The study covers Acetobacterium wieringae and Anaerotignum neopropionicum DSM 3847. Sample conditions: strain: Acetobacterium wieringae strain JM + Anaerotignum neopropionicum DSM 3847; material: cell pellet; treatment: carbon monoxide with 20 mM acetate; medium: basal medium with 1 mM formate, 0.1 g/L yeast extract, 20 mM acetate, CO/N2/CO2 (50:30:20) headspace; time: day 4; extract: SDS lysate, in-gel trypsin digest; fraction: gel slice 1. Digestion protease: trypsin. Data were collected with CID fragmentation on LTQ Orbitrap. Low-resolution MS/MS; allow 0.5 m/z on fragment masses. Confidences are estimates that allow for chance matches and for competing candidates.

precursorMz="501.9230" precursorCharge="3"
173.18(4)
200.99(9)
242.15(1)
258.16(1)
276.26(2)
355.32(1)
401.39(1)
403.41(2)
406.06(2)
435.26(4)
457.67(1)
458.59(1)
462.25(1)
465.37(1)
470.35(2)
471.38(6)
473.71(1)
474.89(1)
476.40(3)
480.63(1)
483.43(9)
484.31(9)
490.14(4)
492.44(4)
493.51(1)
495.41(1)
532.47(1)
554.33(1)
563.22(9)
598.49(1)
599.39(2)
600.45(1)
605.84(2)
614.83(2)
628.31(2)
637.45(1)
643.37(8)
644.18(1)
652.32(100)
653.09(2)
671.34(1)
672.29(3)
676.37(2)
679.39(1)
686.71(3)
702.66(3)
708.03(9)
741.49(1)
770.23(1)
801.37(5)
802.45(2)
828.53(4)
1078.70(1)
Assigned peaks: 476.40 (y4), 563.22 (y5 +S), 676.37 (y6 +L), 652.32 (y12 2+), 200.99 (b2 +VT), 483.43 (b5 +PKG), 828.53 (b8 +ETD), 471.38 (b9 2+ +L), 614.83 (b12 2+ +SAE), 643.37 (y12-H2O 2+), 173.18 (a2)
Candidates, best first:
- VTPKGETDLSAEEK (high, 99%)
Molecular formula: C63H106N16O26
Calculated mass: 1502.7464 Da
Share of listed intensity explained: 63%
Bond coverage: 6 of 13
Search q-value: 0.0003
From protein: DNA-directed RNA polymerase subunit beta (rpoB, A0A1F2PEM3)
Protein positions: 863-876
Taxon: Acetobacterium wieringae